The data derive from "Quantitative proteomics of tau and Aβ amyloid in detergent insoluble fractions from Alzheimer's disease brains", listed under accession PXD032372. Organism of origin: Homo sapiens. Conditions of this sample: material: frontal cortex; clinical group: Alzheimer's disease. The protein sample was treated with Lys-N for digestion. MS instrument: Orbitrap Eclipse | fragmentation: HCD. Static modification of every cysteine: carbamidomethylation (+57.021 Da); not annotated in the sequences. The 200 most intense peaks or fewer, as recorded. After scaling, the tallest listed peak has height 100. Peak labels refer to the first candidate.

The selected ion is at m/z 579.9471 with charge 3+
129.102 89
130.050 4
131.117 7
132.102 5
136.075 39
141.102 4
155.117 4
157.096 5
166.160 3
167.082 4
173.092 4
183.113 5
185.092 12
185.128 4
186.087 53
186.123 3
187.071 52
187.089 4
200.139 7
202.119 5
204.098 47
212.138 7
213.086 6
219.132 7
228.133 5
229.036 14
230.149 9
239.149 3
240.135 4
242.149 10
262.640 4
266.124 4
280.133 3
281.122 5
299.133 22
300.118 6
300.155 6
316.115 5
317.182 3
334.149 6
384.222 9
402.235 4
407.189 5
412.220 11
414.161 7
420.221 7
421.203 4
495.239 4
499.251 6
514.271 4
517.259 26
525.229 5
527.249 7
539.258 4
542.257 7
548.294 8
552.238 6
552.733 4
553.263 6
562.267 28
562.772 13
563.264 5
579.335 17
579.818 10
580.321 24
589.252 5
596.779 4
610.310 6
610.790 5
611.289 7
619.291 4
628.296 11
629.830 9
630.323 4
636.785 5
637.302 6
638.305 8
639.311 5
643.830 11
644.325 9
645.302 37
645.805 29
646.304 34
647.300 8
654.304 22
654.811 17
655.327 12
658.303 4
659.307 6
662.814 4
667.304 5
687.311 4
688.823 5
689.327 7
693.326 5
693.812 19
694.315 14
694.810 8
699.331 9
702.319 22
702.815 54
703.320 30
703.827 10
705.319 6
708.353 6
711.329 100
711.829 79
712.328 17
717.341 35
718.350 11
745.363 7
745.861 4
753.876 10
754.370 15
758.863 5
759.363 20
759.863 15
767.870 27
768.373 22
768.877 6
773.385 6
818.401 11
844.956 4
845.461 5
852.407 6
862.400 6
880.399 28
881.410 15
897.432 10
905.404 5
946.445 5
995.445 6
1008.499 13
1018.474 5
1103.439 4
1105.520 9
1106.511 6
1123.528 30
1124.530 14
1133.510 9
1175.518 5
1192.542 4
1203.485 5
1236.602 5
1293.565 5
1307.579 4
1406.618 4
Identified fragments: 204.098 = y2, 317.182 = y3, 611.289 = y11(2+), 230.149 = b2, 402.235 = b4, 517.259 = b5, 717.341 = b7, 880.399 = b8, 1008.499 = b9, 1123.528 = b10, 562.267 = b10(2+), 610.790 = b11(2+), 654.304 = b12(2+), 711.329 = b13(2+), 767.870 = b14(2+), 186.087 = y2-H2O, 187.071 = y2-NH3, 300.155 = y3-NH3, 421.203 = y8-NH3(2+), 212.138 = b2-H2O, 384.222 = b4-H2O, 499.251 = b5-H2O, 628.296 = b6-H2O, 699.331 = b7-H2O, 862.400 = b8-H2O, 1105.520 = b10-H2O, 553.263 = b10-H2O(2+), 645.302 = b12-H2O(2+), 702.319 = b13-H2O(2+), 702.815 = b13-NH3(2+), 758.863 = b14-H2O(2+), 759.363 = b14-NH3(2+), 852.407 = a8, 157.096 = internal-PS-CO, 167.082 = internal-PS-H2O, 173.092 = internal-TA, 185.092 = internal-PS, 200.139 = internal-NL-CO, 213.086 = internal-DP, 228.133 = internal-NL, 242.149 = internal-LQ, 281.122 = internal-PSN-H2O, 299.133 = internal-PSN, 300.118 = internal-DPS, 316.115 = internal-DEA, 407.189 = internal-YKD, 412.220 = internal-PSNL, 414.161 = internal-DPSN, 136.075 = imm(Y), 187.089 = y2-H2O iso1, 562.772 = b10(2+) iso1, 645.805 = b12-H2O(2+) iso1, 646.304 = b12-H2O(2+) iso2, 654.811 = b12(2+) iso1, 703.320 = b13-NH3(2+) iso1, 703.827 = b13-NH3(2+) iso2, 711.829 = b13(2+) iso1, 712.328 = b13(2+) iso2, 718.350 = b7 iso1, 759.863 = b14-NH3(2+) iso1, 768.373 = b14(2+) iso1, 768.877 = b14(2+) iso2, 881.410 = b8 iso1, 1124.530 = b10 iso1
Match: KTATDEAYKDPSNLQG
Reliability: high, 99%
Elemental formula: C73H116N20O29; Theoretical neutral mass: 1736.8217 Da; Mass error: -1.3 ppm; Matched intensity: 65%; Bond coverage: 11 of 15; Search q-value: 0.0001; Neutral mass: 1736.819 Da